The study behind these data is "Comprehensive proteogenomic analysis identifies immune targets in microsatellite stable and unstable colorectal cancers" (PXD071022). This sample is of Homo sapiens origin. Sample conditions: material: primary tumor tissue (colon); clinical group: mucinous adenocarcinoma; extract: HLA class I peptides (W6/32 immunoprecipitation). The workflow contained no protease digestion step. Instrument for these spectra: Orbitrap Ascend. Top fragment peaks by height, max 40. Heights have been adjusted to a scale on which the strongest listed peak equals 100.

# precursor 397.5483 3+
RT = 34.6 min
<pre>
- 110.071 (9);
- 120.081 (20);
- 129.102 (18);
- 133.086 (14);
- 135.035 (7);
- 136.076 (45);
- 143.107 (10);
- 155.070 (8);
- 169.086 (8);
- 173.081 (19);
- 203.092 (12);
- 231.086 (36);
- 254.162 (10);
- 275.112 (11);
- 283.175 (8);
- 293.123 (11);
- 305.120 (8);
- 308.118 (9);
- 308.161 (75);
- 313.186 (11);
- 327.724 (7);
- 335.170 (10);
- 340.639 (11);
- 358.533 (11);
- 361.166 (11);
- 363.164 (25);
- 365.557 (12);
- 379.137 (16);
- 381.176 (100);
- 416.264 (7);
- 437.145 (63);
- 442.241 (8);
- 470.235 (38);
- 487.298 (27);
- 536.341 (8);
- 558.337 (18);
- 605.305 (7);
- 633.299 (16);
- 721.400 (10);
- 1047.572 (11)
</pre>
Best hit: RPSEYAARQL (0.99)
PTMs: none
Formula: C51H83N17O16
Monoisotopic mass: 1189.6204 Da
Error: +2.3 ppm
Protein match: Annexin A13 (ANXA13, P27216)
Location: 86-95
Protein's organism: Homo sapiens
Measured neutral mass: 1189.623 Da
Order not shown by the fragments: R1-P2, S3-E4, R8-L10
Fragment ions: 136.076 is immonium Y | 470.235 is b4 | 487.298 is y4 | 558.337 is y5 | 633.299 is b5 | 254.162 is b2 | 721.400 is y6 | 442.241 is a4 | 416.264 is y3 | 605.305 is a5